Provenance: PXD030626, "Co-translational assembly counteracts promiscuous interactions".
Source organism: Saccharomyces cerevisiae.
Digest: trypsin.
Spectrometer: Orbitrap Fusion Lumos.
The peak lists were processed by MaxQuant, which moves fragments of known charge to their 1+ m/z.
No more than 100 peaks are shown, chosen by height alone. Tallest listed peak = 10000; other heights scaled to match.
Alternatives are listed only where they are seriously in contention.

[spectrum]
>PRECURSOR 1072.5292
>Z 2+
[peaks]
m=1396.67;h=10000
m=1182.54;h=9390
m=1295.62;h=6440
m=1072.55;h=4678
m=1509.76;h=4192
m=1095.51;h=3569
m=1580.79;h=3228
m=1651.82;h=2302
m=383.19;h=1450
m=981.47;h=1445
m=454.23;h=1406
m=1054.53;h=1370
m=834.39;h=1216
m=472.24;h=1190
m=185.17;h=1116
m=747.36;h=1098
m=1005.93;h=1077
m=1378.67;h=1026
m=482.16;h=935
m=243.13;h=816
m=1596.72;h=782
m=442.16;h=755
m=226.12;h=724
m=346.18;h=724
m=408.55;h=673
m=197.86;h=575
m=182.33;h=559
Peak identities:
| m/z | ion |
|---|---|
| 243.13 | LE internal |
| 346.18 | b3-18 |
| 747.36 | y6 |
| 834.39 | y7 |
| 981.47 | y8 |
| 1095.51 | y9 |
| 1182.54 | y10 |
| 1295.62 | y11 |
| 1378.67 | y12-18 |
| 1396.67 | y12 |
| 1509.76 | y13 |
| 1580.79 | y14 |
| 1651.82 | y15 |
Best hit: YSLEAALTLSNFSSQEVER
Confidence in the match: firm, 99%
Calculated mass: 2143.0433 Da
Error: +0.2 ppm
Cleavages seen: 10 of 18
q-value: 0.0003
Protein's organism: Saccharomyces cerevisiae
Precursor neutral mass: 2143.044 Da